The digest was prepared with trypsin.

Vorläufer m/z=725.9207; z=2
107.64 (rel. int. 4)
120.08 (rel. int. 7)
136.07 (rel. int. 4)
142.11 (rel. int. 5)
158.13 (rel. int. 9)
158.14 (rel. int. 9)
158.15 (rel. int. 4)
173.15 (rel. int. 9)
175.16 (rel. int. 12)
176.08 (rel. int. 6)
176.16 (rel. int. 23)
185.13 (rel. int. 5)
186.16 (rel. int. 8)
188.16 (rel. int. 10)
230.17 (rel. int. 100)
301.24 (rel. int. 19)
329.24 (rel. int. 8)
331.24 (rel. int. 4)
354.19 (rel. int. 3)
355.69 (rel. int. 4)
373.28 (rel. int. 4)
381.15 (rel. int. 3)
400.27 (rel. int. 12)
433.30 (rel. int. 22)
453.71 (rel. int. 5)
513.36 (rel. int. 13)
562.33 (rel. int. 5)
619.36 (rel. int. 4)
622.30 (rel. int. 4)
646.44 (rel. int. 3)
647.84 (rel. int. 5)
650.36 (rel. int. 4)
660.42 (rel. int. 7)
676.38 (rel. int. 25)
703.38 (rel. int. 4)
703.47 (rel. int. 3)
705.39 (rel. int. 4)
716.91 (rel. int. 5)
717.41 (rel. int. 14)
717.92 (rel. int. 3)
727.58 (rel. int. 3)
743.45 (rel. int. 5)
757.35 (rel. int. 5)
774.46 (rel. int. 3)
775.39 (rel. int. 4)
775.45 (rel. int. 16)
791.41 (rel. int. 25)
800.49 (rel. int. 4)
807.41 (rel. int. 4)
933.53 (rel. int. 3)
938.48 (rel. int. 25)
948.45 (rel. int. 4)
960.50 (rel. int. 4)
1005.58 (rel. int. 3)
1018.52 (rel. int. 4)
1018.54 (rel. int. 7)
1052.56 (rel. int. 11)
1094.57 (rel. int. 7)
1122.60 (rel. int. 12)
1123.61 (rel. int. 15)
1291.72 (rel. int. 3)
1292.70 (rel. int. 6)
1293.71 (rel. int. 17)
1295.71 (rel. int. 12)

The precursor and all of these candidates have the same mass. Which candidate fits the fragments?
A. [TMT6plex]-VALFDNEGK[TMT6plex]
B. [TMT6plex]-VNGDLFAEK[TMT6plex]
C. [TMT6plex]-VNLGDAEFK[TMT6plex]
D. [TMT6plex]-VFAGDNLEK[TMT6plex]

Option A.

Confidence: 0.99
Peaks accounted for: 433.30 = y2 | 562.33 = y3 | 676.38 = y4 | 791.41 = y5 | 938.48 = y6 | 1122.60 = y8 | 329.24 = b1 | 400.27 = b2 | 513.36 = b3 | 660.42 = b4 | 775.45 = b5 | 1018.54 = b7 | 301.24 = a1 | 716.91 = prec-H2O++ | 717.41 = prec-NH3++ | 120.08 = imm. F | 230.17 = whole tag | 1123.61 = y8 iso1